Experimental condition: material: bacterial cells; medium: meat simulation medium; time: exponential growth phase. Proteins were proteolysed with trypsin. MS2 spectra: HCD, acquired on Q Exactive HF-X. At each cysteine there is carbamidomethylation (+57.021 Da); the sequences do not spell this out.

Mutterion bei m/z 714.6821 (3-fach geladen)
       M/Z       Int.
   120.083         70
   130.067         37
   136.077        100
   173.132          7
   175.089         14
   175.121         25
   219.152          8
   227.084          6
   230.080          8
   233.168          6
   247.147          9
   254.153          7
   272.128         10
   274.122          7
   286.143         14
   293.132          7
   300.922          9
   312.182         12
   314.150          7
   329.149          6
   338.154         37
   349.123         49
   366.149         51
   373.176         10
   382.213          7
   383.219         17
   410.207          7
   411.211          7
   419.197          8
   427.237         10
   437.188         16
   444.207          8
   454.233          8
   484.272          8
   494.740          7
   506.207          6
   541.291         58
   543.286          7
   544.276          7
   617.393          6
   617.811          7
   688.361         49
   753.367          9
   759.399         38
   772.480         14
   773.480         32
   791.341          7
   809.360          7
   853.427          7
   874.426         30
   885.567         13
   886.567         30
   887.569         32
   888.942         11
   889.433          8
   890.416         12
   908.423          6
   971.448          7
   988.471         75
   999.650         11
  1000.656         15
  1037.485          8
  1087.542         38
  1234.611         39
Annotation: y1 +R at 175.121, y2 +H at 312.182, y3 +A at 383.219, y4 +T at 484.272, y5 +G at 541.291, y6 +F at 688.361, y7 +A at 759.399, y8 +D at 874.426, y9 +N at 988.471, y9++ at 494.740, y10 +V at 1087.542, y10++ at 544.276, y11 +F at 1234.611, y11++ at 617.811, y14++ +GDV at 753.367, y16++ +SL at 853.427, y17++ +A at 888.942, b2 +YW[Oxidation] at 366.149, b3 +A at 437.188, b7 at 809.360, b8 +V at 908.423, y9-NH3 at 971.448, b4-H2O at 506.207, b7-H2O at 791.341, b8-H2O at 890.416, b9-H2O at 1037.485, a2 at 338.154, int VF-CO at 219.152, int ND at 230.080, int VF at 247.147, int GDV at 272.128, int W[Oxidation]A at 274.122, int LGD at 286.143, int VND at 329.149, int SLGD at 373.176, int GDVF at 419.197, F immonium at 120.083, Y immonium at 136.077
First choice: YW[Oxidation]ASLGDVFVNDAFGTAHR, leaning